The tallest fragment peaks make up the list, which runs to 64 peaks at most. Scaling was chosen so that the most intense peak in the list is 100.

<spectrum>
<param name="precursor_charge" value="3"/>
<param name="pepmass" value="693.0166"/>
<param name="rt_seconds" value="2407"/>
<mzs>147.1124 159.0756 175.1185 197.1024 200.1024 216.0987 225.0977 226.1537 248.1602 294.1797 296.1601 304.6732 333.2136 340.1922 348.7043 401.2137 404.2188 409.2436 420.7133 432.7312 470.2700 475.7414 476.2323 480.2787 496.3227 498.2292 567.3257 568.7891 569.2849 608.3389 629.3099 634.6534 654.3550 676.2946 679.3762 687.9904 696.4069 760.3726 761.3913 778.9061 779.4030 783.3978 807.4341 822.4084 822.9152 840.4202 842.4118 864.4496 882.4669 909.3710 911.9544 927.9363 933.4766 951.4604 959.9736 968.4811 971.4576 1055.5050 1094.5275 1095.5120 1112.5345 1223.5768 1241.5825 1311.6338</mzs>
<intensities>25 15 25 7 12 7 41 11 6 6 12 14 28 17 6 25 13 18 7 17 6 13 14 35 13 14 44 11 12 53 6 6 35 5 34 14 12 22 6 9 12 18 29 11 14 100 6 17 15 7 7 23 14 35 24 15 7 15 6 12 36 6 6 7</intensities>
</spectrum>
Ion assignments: 840.4202 -> y8+, 608.3389 -> internal-PPTLAQ, 567.3257 -> y5+, 225.0977 -> internal-HS, 1112.5345 -> y11+, 654.3550 -> y6+, 480.2787 -> internal-PPTLA, 951.4604 -> y9-NH3+, 333.2136 -> y3+, 147.1124 -> y1+, 959.9736 -> y19++, 409.2436 -> internal-PPTL, 783.3978 -> y7+, 1055.5050 -> y10+, 159.0756 -> b2+, 968.4811 -> y9+, 476.2323 -> y9-NH3++, 475.7414 -> y9-H2O++, 296.1601 -> internal-PPT, 200.1024 -> internal-AQ, 1095.5120 -> y11-NH3+, 822.4084 -> y8-H2O+, 1311.6338 -> y13+, 216.0987 -> internal-SQ, 420.7133 -> y8++, 197.1024 -> internal-HS-CO, 470.2700 -> y4+, 1094.5275 -> y11-H2O+, 1223.5768 -> y12-NH3+
Possible sequences: {"SAPPTLAQAQGSQGESPHSVK": 0.99}
Mods: none; Cleavages seen: 12 of 20; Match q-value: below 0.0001; Source protein: BTB/POZ domain-containing protein 8 (Btbd8, D3YUB6); Species: Mus musculus; Observed mass: 2076.028 Da; Stretches of unproven order: S1-A2, P3-Q8, A9-Q10, S19-V20

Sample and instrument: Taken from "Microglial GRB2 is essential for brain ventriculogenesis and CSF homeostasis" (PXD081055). The sample was obtained from Mus musculus. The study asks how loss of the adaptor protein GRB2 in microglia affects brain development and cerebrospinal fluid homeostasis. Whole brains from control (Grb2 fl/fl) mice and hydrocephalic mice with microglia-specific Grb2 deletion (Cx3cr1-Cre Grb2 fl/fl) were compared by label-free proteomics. Experimental condition: material: whole brain; genotype: wild type (Grb2 fl/fl control). Proteolytic enzyme: trypsin. Note that the data were acquired on Q Exactive Plus with HCD fragmentation.